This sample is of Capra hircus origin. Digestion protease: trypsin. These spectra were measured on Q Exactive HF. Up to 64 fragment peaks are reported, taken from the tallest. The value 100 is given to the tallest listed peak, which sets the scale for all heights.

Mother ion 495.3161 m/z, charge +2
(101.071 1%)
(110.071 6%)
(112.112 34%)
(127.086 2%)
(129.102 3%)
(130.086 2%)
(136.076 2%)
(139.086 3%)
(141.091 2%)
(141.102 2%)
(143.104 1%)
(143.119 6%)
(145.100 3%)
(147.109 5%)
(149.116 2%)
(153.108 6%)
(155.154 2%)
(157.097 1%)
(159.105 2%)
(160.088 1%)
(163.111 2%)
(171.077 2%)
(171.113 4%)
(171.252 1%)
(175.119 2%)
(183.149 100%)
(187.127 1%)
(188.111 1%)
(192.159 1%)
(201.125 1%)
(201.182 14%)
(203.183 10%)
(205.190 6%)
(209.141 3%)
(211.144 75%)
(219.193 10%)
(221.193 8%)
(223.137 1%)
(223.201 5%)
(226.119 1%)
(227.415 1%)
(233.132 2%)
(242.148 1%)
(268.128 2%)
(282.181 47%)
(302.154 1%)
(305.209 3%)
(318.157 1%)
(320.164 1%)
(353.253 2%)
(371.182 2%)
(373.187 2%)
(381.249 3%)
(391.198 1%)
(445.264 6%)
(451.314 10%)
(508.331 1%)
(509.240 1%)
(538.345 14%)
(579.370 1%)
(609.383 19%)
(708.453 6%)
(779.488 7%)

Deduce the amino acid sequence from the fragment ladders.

The 2+ precursor at m/z 495.3161 corresponds to a neutral mass of 988.618 Da.

From the C-terminus, the y series, with water plus one proton (19.018) as its origin:
y1 451.314: +432.296 = K(+304.21)
y2 538.345: +87.031 = S
y3 609.383: +71.038 = A
y4 708.453: +99.070 = V
y5 779.488: +71.035 = A
What remains between the final y ion and the whole peptide (MH+)? 210.14 = possibly L/I + P

b ions, from the N-terminus, starting at a proton (1.007):
b2 211.144: +210.137 = possibly L/I + P
b3 282.181: +71.037 = A
b4 381.249: +99.068 = V
From the last b ion to the whole peptide (MH+, less water): 590.37 = a gap, left open

Reading, N- to C-terminus: (210.137 Da)AVASK(+304.21) (unresolved stretches are given as masses).

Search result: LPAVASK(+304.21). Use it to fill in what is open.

- LP: calculated 210.137, observed 210.137
The peptide's calculated mass is 988.622 Da.

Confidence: strong, 95%
Peaks accounted for: 143.12 -> internal AV-CO | 171.11 -> internal AV | 183.15 -> a2 | 211.14 -> b2 | 242.15 -> internal AVA | 282.18 -> b3 | 305.21 -> tag ion | 353.25 -> a4 | 381.25 -> b4 | 451.31 -> y1 | 538.35 -> y2 | 609.38 -> y3 | 708.45 -> y4 | 779.49 -> y5